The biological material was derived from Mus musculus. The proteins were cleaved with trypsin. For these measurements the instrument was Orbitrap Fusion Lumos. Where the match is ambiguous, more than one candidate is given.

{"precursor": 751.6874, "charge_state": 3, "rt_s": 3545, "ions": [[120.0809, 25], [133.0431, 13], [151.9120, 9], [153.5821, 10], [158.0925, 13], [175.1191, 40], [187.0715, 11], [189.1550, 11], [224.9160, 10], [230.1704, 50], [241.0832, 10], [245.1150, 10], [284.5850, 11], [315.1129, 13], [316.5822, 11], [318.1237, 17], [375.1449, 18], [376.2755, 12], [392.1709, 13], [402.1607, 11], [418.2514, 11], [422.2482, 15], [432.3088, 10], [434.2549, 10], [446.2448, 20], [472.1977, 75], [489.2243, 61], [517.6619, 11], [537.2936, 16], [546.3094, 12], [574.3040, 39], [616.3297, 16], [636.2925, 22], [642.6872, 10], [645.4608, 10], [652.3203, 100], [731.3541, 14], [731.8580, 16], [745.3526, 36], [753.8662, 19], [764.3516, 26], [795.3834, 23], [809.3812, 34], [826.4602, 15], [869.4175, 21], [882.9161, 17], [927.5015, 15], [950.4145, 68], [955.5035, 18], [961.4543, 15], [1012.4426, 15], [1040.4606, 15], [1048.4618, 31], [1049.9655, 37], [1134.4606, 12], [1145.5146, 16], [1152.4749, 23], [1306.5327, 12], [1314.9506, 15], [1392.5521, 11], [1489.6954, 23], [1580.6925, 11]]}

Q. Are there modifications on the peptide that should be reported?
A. The answer is yes: a TMT 6/10/11-plex tag on the N-terminus and carbamidomethylation on C16.

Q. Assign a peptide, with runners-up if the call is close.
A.
1. (+229.16)-SEQLREESDGEQFPGC(+57.02)R: 0.99

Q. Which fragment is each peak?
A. b9²⁺ (652.3203); y4-NH3 (472.1977); y8 (950.4145); y4 (489.2243); tag ion (230.1704); y1 (175.1191); b3 (574.3040); b11²⁺ (745.3526); b12²⁺ (809.3812); y6 (764.3516); immonium F (120.0809); b11 (1489.6954); y10 (1152.4749); y5 (636.2925); b2 (446.2448); b6-NH3 (955.5035); y3-NH3 (375.1449); y2-NH3 (318.1237); b13²⁺ (882.9161); b5-NH3 (826.4602); b5²⁺ (422.2482); int. PGC(+57.02) (315.1129); y3 (392.1709); immonium C(cam) (133.0431); y1-NH3 (158.0925); y10-H2O (1134.4606); a3 (546.3094); y12-H2O (1392.5521); a2 (418.2514); int. GE (187.0715); y4²⁺ (245.1150)

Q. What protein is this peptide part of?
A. Spondin-1 (Spon1, Q8VCC9), residues 740 to 756 (not unique: other genes encoding it, 1).

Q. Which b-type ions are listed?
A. b2, b3, b5, b9, b11, b12 and b13.

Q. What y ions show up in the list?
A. y1, y3, y4, y5, y6, y8 and y10.